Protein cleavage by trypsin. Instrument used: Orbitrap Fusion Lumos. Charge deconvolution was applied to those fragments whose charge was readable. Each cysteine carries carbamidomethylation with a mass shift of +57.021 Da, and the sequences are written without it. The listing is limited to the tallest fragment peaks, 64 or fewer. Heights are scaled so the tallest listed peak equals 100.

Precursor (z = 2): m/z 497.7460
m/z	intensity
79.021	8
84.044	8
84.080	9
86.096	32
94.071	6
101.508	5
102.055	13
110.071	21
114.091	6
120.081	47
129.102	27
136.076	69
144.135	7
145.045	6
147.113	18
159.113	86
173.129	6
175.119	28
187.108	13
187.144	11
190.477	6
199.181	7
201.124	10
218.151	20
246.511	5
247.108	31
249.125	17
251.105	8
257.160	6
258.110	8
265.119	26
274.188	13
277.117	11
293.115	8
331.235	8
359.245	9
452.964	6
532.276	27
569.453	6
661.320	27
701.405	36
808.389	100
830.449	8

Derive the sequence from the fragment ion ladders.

From precursor m/z 497.7460 and charge 2+, the neutral mass comes to 993.477 Da.

Take water plus a proton (19.018) as the start and read the y series from the C-terminus:
y1 175.119: +156.101 = R
y2 274.188: +99.069 = V
y4 532.276: +258.088 = perhaps E + E
y5 661.320: +129.044 = E
y6 808.389: +147.069 = F
Gap between the last y ion and the whole peptide (MH+): 186.10 = maybe W, or S + V; order not shown

These steps get as far as <186.10>FE<258.088>VR, leaving the gaps open.

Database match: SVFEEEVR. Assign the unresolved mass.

Gap 186.10 -> SV (186.100)
Gap 258.088 -> EE (258.085)
Whole peptide: calculated 993.477 Da, measured 993.477.

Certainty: 99%
Fragment matches: 84.044 -> imm E-H2O; 102.055 -> imm E; 120.081 -> imm F; 159.113 -> a2; 175.119 -> y1; 187.108 -> b2; 249.125 -> internal FE-CO; 257.160 -> y2-NH3; 274.188 -> y2; 277.117 -> internal FE; 532.276 -> y4; 661.320 -> y5; 808.389 -> y6